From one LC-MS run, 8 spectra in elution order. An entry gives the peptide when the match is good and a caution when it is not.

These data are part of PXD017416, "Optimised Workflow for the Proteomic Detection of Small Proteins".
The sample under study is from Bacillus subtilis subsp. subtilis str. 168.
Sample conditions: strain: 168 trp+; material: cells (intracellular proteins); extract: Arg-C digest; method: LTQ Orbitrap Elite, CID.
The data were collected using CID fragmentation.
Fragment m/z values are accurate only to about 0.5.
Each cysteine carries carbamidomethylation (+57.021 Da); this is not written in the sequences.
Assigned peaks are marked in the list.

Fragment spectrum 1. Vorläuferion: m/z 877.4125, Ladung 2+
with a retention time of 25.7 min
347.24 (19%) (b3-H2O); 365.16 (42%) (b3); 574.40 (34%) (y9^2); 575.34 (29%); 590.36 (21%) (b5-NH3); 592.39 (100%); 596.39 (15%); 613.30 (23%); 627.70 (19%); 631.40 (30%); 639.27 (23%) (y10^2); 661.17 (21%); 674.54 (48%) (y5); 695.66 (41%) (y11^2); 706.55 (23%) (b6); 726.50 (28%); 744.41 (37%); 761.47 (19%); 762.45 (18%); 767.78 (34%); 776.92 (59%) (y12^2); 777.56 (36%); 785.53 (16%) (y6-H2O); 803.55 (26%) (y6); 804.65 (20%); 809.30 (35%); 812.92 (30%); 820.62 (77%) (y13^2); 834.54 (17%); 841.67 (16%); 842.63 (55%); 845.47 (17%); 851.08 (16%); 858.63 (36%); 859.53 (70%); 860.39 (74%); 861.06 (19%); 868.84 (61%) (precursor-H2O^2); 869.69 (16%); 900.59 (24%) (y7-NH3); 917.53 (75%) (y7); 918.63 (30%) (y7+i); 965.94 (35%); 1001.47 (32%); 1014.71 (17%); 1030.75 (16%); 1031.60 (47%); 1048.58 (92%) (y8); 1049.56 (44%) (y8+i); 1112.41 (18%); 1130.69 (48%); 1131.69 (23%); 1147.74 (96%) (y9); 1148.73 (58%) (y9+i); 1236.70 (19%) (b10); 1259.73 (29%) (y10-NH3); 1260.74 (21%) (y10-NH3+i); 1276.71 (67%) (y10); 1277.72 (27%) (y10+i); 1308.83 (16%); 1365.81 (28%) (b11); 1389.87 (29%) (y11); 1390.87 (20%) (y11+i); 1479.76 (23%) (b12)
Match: NSYLEVMNERENQK (0.99)
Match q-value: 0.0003
Organism: Bacillus subtilis

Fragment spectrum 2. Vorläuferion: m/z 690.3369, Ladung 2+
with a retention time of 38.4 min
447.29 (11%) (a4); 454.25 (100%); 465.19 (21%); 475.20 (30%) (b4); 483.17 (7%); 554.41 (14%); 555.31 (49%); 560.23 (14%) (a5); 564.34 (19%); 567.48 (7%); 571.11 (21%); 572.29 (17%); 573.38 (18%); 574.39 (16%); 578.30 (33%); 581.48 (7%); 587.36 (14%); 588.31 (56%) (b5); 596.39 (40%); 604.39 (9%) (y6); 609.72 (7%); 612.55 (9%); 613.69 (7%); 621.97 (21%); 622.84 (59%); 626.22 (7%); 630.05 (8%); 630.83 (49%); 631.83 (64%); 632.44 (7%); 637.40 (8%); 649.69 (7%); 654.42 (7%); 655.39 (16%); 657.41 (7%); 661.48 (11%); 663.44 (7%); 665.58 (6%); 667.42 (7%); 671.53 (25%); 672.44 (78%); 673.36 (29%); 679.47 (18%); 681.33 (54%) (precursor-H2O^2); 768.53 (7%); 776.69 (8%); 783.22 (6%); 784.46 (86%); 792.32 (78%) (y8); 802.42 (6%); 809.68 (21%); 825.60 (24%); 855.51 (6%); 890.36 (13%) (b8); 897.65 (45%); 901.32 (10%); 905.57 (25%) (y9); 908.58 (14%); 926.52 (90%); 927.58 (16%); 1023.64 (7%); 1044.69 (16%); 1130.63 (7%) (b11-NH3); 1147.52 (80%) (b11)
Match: FNNVLTSNGAEIT (0.70); or something unlisted (0.30)

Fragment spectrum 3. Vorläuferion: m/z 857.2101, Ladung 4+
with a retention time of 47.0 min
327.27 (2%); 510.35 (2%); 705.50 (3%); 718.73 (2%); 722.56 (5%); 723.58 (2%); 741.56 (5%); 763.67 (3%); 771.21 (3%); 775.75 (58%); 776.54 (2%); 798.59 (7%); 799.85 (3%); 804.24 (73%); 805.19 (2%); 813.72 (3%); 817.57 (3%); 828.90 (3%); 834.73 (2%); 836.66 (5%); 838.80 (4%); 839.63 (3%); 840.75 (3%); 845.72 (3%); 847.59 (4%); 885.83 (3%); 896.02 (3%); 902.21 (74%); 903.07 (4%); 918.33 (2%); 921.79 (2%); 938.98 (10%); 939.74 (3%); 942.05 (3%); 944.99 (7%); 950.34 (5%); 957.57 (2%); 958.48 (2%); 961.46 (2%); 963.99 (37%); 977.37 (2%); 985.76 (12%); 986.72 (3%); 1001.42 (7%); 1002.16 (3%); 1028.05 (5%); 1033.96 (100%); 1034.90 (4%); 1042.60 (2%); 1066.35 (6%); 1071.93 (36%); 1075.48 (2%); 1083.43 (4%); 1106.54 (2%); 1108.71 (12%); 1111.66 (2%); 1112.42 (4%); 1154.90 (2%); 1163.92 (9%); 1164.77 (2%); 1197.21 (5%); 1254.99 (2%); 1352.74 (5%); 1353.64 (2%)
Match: no reliable match

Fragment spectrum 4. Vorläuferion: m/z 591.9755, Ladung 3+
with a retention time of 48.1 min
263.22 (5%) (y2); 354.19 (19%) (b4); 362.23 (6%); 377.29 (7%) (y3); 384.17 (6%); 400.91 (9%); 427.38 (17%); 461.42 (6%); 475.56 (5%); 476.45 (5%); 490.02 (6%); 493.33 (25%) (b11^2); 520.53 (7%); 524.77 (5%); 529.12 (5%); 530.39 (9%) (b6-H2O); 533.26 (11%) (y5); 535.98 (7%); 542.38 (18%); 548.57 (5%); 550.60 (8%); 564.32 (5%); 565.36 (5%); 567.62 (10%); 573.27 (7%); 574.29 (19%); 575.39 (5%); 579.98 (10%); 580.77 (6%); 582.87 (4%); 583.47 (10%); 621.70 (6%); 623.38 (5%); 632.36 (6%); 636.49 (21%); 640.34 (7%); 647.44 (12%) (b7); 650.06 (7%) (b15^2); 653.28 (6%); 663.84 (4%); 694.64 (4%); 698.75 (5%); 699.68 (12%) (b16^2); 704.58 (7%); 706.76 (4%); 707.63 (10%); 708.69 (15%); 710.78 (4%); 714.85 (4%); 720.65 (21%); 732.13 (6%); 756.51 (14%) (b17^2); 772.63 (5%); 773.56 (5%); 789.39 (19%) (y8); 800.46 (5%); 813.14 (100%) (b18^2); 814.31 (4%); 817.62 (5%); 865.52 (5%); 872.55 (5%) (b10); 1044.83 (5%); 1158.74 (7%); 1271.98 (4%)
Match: ANPAPPVGPALGQAGVNIM (0.90)
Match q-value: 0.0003
Organism: Bacillus subtilis

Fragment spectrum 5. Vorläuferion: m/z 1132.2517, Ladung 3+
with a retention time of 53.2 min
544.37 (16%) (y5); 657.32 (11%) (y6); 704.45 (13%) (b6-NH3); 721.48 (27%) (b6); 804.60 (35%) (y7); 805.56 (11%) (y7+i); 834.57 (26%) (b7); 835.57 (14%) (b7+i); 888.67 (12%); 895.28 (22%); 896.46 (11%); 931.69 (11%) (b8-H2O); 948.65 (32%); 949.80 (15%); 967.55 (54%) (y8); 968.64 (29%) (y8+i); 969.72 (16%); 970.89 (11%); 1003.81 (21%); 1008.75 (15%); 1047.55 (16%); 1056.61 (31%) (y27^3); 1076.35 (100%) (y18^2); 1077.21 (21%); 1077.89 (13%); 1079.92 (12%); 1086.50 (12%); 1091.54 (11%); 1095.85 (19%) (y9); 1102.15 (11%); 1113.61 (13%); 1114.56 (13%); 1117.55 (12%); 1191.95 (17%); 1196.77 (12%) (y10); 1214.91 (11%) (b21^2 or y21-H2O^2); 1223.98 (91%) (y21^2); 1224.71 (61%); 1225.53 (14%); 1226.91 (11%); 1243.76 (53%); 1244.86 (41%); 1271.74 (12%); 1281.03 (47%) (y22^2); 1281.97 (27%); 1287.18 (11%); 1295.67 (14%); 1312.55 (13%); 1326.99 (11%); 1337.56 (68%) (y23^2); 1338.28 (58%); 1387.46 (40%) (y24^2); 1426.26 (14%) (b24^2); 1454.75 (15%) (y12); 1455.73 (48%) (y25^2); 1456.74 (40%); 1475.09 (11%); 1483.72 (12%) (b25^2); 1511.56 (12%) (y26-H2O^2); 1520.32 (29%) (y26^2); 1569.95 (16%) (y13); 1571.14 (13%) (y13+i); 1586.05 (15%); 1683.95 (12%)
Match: NIKEHVIN(+0.98)PVVPEELIDEETKYFINPTGR (0.30); or something unlisted (0.70)

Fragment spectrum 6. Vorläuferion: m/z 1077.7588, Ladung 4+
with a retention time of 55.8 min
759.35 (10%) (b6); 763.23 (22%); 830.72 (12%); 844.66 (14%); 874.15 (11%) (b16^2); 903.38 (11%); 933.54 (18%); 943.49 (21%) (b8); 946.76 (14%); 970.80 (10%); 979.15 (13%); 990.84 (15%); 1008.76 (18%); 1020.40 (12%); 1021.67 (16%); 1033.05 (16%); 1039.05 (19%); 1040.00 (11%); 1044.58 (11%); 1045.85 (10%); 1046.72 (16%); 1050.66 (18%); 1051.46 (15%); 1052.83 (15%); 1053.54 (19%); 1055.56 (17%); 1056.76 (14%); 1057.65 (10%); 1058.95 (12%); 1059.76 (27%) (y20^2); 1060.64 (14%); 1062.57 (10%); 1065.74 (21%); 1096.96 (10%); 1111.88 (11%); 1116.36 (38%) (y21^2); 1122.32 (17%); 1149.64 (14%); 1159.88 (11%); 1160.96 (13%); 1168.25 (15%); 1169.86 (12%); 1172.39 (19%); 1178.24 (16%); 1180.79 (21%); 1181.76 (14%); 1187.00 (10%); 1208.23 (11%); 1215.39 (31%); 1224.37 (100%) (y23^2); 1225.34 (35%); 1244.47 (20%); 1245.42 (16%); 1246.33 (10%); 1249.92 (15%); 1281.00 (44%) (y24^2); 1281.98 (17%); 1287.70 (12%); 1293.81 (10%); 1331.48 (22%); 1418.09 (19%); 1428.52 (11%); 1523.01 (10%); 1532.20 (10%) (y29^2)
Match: DSKIEWALGLMNDGDTISENTTN(+0.98)LYGDGTYGDTKTVVVGR picked at isotope +1 (0.50); or DSKIEWALGLMN(+0.98)DGDTISENTTNLYGDGTYGDTKTVVVGR picked at isotope +1 (0.15); or DSKIEWALGLMN(+0.98)DGDTISEN(+0.98)TTNLYGDGTYGDTKTVVVGR (0.15); or DSKIEWALGLMN(+0.98)DGDTISENTTN(+0.98)LYGDGTYGDTKTVVVGR (0.05); or something unlisted (0.15)

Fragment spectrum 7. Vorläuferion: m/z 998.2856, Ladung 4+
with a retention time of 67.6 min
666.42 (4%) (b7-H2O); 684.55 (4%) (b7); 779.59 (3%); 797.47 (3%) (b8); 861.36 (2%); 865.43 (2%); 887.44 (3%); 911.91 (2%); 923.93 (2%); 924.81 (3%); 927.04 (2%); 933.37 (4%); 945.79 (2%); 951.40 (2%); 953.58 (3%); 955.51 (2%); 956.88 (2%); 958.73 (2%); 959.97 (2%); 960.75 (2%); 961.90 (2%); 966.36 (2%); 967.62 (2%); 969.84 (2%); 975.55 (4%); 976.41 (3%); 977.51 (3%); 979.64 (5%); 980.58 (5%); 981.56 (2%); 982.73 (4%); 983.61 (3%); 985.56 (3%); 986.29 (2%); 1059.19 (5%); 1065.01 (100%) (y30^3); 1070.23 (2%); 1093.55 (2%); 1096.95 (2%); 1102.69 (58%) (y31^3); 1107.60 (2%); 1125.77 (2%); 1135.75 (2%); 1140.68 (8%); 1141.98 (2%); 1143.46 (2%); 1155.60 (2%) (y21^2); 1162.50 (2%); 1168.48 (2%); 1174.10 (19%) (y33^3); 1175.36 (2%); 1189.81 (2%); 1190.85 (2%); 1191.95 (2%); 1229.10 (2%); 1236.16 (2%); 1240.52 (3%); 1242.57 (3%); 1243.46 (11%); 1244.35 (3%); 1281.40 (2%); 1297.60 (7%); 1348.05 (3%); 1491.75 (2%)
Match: AIADVTIIPIGTETPSVSAYVADVQKILEGYQAEGKIK picked at isotope +2 (0.55); or AIADVTIIPIGTETPSVSAYVADVQKILEGYQ(+0.98)AEGKIK picked at isotope +1 (0.20); or AIADVTIIPIGTETPSVSAYVADVQ(+0.98)KILEGYQAEGKIK picked at isotope +1 (0.15)
Deamidation and a 13C precursor both add about 1 Da.
Organism: Bacillus subtilis

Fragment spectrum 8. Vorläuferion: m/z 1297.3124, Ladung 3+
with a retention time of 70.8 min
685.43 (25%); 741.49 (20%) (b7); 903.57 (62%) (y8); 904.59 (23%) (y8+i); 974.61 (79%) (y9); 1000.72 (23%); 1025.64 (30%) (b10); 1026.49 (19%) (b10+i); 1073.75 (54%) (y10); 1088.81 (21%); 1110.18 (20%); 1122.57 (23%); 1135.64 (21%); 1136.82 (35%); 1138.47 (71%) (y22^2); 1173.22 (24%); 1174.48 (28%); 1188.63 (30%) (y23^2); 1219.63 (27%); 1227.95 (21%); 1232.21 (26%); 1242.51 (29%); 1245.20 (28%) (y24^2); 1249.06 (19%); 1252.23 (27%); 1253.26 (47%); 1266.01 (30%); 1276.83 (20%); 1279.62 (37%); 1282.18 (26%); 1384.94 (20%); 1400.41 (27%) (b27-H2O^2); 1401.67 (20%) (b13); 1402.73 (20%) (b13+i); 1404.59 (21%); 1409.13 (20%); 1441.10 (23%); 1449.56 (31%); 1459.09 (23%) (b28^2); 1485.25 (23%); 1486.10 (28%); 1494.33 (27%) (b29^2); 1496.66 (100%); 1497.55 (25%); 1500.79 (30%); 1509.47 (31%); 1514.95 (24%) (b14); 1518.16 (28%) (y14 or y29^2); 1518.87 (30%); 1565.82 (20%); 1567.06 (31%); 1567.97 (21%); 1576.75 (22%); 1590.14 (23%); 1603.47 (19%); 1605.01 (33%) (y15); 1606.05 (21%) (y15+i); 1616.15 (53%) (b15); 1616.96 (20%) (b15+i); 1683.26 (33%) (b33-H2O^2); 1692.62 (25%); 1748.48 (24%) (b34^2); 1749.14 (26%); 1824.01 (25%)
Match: AVEQAELNGLNDFLTGPNAIAFSTEDVVAPAKVLNDF (0.90)
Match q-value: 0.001
Organism: Bacillus subtilis